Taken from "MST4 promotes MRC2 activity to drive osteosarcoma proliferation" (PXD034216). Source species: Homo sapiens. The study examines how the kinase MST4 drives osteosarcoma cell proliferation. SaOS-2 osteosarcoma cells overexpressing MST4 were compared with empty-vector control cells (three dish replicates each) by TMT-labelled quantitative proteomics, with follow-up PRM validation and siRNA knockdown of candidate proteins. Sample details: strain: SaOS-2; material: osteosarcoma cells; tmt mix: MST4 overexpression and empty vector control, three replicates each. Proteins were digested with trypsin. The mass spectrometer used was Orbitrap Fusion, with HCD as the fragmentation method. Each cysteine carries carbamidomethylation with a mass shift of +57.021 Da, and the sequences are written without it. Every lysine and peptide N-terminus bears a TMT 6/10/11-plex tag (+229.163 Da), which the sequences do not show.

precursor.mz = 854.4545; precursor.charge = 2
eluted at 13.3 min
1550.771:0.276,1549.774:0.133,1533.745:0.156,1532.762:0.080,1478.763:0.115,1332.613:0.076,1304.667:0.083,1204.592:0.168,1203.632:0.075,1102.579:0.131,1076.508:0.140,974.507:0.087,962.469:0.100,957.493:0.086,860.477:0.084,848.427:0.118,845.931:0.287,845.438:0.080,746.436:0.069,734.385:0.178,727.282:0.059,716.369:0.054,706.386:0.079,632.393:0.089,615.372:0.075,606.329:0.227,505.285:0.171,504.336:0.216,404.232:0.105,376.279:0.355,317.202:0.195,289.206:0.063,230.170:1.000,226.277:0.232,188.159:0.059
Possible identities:
1. SSTTQNNNQQK 99%
Formula: C63[13C]8H120N20[15N]2O26 | Monoisotopic mass: 1706.8953 Da | Share of listed intensity explained: 78% | Protein match: CCR4-NOT transcription complex subunit 2 (CNOT2, Q9NZN8) | Protein's organism: Homo sapiens | Precursor neutral mass: 1706.894 Da | Residues whose order the peaks leave open: none
Fragment assignments: 230.170 (cleaved tag), 376.279 (y1), 845.931 (precursor-NH3^2), 606.329 (b4), 504.336 (y2), 317.202 (b1), 734.385 (b5), 505.285 (b3), 1204.592 (b9), 1076.508 (b8), 1102.579 (y7), 848.427 (b6), 404.232 (b2), 962.469 (b7), 632.393 (y3), 974.507 (y6), 957.493 (y6-NH3), 860.477 (y5), 1304.667 (y9), 845.438 (precursor-H2O^2), 1332.613 (b10), 1203.632 (y8), 615.372 (y3-NH3), 746.436 (y4), 289.206 (a1), 716.369 (b5-H2O)